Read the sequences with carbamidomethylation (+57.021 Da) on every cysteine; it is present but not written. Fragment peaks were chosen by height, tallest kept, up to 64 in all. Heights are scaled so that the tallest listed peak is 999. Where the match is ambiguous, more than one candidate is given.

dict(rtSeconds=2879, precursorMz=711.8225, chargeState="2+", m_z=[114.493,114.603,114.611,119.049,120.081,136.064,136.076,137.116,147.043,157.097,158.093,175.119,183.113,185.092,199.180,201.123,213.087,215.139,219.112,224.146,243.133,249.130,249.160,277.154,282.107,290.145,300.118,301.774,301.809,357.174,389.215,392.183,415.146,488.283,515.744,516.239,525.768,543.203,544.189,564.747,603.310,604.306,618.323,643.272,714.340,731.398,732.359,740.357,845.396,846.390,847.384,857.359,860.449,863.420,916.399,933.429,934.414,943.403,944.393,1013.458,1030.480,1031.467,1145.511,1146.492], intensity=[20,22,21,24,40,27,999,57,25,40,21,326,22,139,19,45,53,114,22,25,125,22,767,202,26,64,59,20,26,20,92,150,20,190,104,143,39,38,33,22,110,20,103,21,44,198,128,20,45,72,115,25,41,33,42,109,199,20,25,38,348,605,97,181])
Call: YLDPSDQ(deam)DVVDR
How sure: secure
Chemical formula: C60H91N15O25
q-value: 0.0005
Labelled peaks: 136.076 is imm Y, 157.097 is PS-CO internal, 158.093 is y1-NH3, 175.119 is y1, 185.092 is PS internal, 213.087 is DP internal, 249.160 is a2, 277.154 is b2, 282.107 is DPS-H2O internal, 290.145 is y2, 300.118 is DPS internal, 389.215 is y3, 392.183 is b3, 415.146 is DPSD internal, 488.283 is y4, 516.239 is y9^2, 544.189 is PSDQ(deam)D internal, 564.747 is y10-H2O^2, 603.310 is y5, 714.340 is y6-H2O, 732.359 is y6, 847.384 is y7, 916.399 is y8-H2O, 934.414 is y8, 1013.458 is y9-H2O, 1031.467 is y9, 1146.492 is y10

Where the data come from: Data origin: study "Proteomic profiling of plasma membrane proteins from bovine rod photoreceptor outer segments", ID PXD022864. The study covers Bos taurus and Mus musculus. Sample details: material: retina serial section; section number: 2. Protein digestion was performed with trypsin. Recorded with HCD fragmentation (instrument: Q Exactive HF).